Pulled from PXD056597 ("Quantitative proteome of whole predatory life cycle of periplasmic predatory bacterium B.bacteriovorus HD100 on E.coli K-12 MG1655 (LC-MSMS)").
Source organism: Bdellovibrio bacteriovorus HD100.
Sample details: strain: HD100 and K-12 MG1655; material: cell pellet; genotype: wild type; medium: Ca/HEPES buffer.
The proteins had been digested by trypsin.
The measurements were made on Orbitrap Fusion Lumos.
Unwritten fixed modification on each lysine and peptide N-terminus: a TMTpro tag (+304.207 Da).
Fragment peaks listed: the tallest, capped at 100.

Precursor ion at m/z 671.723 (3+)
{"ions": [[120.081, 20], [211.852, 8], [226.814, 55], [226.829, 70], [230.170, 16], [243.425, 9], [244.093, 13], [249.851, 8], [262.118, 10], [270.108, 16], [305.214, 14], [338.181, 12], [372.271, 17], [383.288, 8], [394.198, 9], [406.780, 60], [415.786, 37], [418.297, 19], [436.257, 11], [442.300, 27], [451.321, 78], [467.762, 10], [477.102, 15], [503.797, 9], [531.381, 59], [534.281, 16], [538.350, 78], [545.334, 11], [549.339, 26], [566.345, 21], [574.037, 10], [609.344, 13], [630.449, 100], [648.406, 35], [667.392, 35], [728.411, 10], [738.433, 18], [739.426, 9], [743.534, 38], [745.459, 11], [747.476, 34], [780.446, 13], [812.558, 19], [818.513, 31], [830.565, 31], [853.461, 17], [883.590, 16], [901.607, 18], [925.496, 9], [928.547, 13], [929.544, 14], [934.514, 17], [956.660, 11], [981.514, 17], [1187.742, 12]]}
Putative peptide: LLVISAMGADAESK
P(correct): 0.99
Chemical formula: C76[13C]14H155N17[15N]4O27S
From protein: Nucleoside-diphosphate-sugar epimerases (Bd1175, Q6MNR3)
Position in protein: 114-127
Species: Bdellovibrio bacteriovorus
Stretches of unproven order: G8-A9
Fragment matches: GAD internal at 244.093, tag ion at 305.214, b1 at 418.297, y1 at 451.321, b2 at 531.381, y2 at 538.350, b3 at 630.449, y3 at 667.392, y4 at 738.433, b4 at 743.534, b5-H2O at 812.558, b5 at 830.565, y5 at 853.461, b6-H2O at 883.590, b6 at 901.607, y7 at 981.514
Looks chimeric with: MLVVAFNPGDVDK, charge 3, m/z 671.72; its peaks: b2 at 549.339, y2 at 566.345, b3 at 648.406, b4 at 747.476, y4 at 780.446, b5 at 818.513, y6 at 934.514